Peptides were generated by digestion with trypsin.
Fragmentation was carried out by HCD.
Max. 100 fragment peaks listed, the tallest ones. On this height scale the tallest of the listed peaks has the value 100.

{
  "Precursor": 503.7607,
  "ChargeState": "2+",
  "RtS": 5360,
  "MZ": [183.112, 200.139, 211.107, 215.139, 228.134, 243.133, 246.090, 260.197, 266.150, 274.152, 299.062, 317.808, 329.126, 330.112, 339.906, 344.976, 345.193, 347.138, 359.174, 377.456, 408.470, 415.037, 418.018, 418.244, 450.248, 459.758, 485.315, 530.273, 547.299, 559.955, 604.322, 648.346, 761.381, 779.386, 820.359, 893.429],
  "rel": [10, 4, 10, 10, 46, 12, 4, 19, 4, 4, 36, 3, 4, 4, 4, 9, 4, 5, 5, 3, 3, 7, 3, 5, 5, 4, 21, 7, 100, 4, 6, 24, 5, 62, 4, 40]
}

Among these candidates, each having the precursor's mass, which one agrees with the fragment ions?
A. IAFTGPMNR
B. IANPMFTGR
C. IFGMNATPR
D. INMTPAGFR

The answer is INMTPAGFR, option D. Matched b and y fragment ions: 1 for A, 1 for B, 1 for C and 8 for D.

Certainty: 0.99
Fragment ions: 200.139 = a(2), 211.107 = b(2)-NH3, 228.134 = b(2), 246.090 = NM internal, 274.152 = y(5)++, 329.126 = NMT-H2O internal, 347.138 = NMT internal, 359.174 = b(3), 450.248 = y(4), 530.273 = y(5)-NH3, 547.299 = y(5), 648.346 = y(6), 761.381 = y(7)-H2O, 779.386 = y(7), 893.429 = y(8)